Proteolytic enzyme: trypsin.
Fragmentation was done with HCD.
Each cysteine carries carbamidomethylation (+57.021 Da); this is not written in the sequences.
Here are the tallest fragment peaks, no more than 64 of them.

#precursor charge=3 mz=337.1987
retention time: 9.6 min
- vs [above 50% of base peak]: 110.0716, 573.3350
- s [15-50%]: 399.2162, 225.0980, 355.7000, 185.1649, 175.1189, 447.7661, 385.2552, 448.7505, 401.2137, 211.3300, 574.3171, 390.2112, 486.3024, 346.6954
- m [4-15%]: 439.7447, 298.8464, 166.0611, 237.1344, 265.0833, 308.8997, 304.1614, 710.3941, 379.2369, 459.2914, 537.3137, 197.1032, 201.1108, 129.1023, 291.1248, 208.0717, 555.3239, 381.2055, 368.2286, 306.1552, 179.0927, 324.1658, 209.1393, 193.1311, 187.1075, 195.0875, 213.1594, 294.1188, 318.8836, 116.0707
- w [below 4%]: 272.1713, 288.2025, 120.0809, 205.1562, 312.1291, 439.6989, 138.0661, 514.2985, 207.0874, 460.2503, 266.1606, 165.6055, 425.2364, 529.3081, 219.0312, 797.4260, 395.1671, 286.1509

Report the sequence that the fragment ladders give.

A neutral mass of 1008.574 Da follows from the precursor at m/z 337.1987 with charge 3+.

y series, reading in from the C-terminus, initial value water plus a proton (19.018):
y1 175.1189: +156.1011 = R
y2 288.2025: +113.0836 = L/I
y3 385.2552: +97.0527 = P
y4 486.3024: +101.0472 = T
y5 573.3350: +87.0326 = S
y6 710.3941: +137.0591 = H
y7 797.4260: +87.0319 = S
Final y -> MH+: 212.16 = possibly L/I + V (order not shown)

From these steps alone: {212.16}SHSTPLR. Each L may be isoleucine.

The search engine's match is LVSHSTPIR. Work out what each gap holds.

- LV: calculated 212.152, observed 212.16
Whole peptide: calculated 1008.572 Da, measured 1008.574.

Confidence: 99%
Ion assignments: 110.0716 (Imm-H), 175.1189 (y1), 185.1649 (a2), 187.1075 (int VS), 193.1311 (y3^2), 197.1032 (int SH-28), 207.0874 (int SH-18), 213.1594 (b2), 225.0980 (int SH), 288.2025 (y2), 294.1188 (int SHS-18), 304.1614 (b6-18^2), 306.1552 (int VSH-18), 312.1291 (int SHS), 324.1658 (int VSH), 346.6954 (y6-18^2), 355.7000 (y6^2), 368.2286 (y3-17), 385.2552 (y3), 390.2112 (y7-18^2), 399.2162 (y7^2), 439.7447 (y8-18^2), 448.7505 (y8^2), 486.3024 (y4), 555.3239 (y5-18), 573.3350 (y5), 710.3941 (y6), 797.4260 (y7)